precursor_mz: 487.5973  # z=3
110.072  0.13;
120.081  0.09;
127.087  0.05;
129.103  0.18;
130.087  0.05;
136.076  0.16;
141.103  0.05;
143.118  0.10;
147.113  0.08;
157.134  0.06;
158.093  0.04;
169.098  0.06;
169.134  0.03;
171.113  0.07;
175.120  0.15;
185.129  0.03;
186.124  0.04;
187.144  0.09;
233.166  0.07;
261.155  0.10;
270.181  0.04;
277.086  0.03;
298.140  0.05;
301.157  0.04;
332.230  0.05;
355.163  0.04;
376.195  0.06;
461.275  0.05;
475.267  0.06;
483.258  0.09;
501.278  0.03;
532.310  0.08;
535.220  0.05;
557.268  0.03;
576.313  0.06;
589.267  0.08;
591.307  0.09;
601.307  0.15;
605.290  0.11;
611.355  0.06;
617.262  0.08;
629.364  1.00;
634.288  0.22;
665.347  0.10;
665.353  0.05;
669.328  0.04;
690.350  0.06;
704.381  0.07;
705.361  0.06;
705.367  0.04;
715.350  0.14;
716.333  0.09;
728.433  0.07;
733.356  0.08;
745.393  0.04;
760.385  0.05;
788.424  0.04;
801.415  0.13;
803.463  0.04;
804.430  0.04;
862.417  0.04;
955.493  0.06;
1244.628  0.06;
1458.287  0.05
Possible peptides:
  M(ox)ESK(carb)VVVPAEGKK: 60%
  (carb)-M(ox)ESKVVVPAEGKK: 15%
  another sequence or form: 25%
Fragment assignments, assuming the first:
ion	m/z
y_1-H2O	129.103
y_1-NH3	130.087
y_1	147.113
b_2	277.086
internal PAE	298.140
y_3	332.230
internal PAEG	355.163
y_4	461.275
internal PAEGK	483.258
y_5	532.310
b_4	535.220
y_6-H2O	611.355
b_5-NH3	617.262
y_6	629.364
b_5	634.288
a_6	705.361
b_6-H2O	715.350
b_6-NH3	716.333
y_7	728.433
b_6	733.356

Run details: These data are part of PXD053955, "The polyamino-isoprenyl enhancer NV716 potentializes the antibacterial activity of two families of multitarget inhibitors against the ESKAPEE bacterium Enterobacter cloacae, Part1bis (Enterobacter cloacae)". The sample derives from Enterobacter cloacae. Sample details: strain: ATCC 23355; material: cell lysate; extract: streptavidin enrichment of click-labelled proteins. Proteolysis: trypsin. Instrument for these spectra: Q Exactive Plus. Fragment m/z values are singly charged equivalents where a charge could be assigned, and as recorded otherwise.